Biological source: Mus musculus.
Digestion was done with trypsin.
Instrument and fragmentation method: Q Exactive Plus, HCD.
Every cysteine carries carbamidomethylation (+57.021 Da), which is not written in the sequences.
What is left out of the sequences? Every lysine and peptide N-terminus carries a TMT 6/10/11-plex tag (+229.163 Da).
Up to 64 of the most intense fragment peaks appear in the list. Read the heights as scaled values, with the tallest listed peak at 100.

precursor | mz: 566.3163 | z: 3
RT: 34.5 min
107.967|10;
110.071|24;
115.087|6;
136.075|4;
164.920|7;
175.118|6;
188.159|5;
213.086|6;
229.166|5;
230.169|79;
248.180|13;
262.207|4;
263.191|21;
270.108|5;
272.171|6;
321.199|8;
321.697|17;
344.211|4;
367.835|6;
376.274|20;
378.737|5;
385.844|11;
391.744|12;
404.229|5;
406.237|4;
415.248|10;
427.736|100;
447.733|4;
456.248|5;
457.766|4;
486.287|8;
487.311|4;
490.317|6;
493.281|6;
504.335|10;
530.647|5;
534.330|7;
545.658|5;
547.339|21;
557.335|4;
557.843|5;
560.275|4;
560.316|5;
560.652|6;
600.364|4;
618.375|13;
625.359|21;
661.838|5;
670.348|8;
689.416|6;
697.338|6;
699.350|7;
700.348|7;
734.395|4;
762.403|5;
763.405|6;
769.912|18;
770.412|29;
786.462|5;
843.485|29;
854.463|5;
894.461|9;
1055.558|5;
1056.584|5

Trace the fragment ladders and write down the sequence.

With m/z 566.3163 and charge 3+, the precursor has a neutral mass of 1695.927 Da.

y-ion series, C-terminus onward, starting at 19.018 (water plus a proton):
y1 376.274: +357.256 = K(+229.16)
y2 490.317: +114.043 = N
y3 547.339: +57.022 = G
y4 618.375: +71.036 = A
y5 689.416: +71.041 = A
y6 786.462: +97.046 = P
y7 843.485: +57.023 = G
y9 1055.558: +212.073 = a gap that could be D + P
What is left from the last y ion to MH+: 641.38 = unidentified residues

b ladder, read from the N-terminal end, beginning with a proton (1.007):
b ion 344.211: +343.204 = maybe N, or G + G, after taking off the terminal +229.16
b ion 415.248: +71.037 = A
b ion 486.287: +71.039 = A
b ion 854.463: +368.176 = unidentified residues

Given the precursor mass, the b ion at 486.287 and the y ion at 1055.558 break bonds that are 156.10 apart: R

So far the sequence reads {343.204}AAR{212.073}GPAAGNK, with masses in place of the unread parts.

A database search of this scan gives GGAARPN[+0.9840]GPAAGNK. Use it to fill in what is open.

343.204: [+229.1629]-GG, 343.206 by calculation
212.073: PN[+0.9840], 212.080 by calculation
Total: 1695.942 Da calculated, 1695.927 Da from the precursor.

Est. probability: 98%
Peak identities:
int(PN[+0.9840]): 213.086
tag ion: 230.169
int(PN[+0.9840]G): 270.108
b5++: 321.697
b2+: 344.211
y1+: 376.274
b3+: 415.248
b7++: 427.736
b8-NH3++: 447.733
b8++: 456.248
b4+: 486.287
y2+: 490.317
y3+: 547.339
precursor-H2O+++: 560.316
precursor-H2O+++ isotope: 560.652
y4-H2O+: 600.364
y4+: 618.375
b5-NH3+: 625.359
y5+: 689.416
y6+: 786.462
y7+: 843.485
b7+: 854.463
b8-NH3+: 894.461
y9+: 1055.558